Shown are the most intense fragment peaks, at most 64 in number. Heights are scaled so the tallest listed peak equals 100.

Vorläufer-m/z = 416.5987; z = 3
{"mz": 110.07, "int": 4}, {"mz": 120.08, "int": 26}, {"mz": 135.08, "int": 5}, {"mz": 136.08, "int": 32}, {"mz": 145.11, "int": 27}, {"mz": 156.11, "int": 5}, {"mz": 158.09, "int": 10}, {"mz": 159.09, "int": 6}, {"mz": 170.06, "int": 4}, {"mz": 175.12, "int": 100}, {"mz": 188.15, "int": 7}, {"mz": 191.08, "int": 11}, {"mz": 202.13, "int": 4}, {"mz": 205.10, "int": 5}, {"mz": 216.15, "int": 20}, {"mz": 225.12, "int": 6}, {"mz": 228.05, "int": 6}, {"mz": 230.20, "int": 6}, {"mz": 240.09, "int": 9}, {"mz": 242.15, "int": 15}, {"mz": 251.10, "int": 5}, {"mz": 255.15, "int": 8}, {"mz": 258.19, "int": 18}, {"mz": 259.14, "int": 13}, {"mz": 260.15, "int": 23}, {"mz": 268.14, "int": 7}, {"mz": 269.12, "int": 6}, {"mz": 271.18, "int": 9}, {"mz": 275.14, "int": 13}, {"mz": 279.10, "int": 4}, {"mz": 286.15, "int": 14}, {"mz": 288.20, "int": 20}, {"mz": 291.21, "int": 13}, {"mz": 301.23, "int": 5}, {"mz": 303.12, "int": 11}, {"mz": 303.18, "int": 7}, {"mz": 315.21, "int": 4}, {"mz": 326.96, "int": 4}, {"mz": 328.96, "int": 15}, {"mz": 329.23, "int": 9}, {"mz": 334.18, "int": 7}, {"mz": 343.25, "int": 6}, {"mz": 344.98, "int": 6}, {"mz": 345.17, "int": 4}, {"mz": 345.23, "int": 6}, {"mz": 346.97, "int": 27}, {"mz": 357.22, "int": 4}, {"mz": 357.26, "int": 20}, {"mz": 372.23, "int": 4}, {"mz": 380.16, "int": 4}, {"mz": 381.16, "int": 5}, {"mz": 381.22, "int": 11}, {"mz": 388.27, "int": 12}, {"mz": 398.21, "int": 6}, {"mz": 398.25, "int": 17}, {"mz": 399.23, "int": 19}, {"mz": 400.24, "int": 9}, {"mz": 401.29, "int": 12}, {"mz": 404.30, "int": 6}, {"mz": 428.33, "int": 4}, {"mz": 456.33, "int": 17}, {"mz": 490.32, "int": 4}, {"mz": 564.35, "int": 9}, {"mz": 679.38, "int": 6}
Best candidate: (+144.10)-LVVLDYIIR
Confidence: near certain
Modifications: an iTRAQ 4-plex tag on the N-terminus; Precursor mass error: -2.3 ppm; Source protein: Phosphatidylinositol 4-kinase type 2-alpha (Pi4k2a, Q2TBE6); Position in protein: 297-305; Taxon: Mus musculus; Measured neutral mass: 1246.774 Da; Residues the ladder does not order: none
Annotated peaks:
mz,ion
136.08,imm. Y
145.11,tag ion
158.09,y1-NH3
175.12,y1
230.20,a1
258.19,b1
271.18,y2-NH3
288.20,y2
357.26,b2
401.29,y3
428.33,a3
456.33,b3
564.35,y4
679.38,y5

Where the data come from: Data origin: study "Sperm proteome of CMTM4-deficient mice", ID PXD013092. Sample organism: Mus musculus. Experimental condition: material: sperm; itraq mix: Cmtm4 knockout and wild type. The protease here was trypsin. The mass spectrometer used for acquisition was Q Exactive.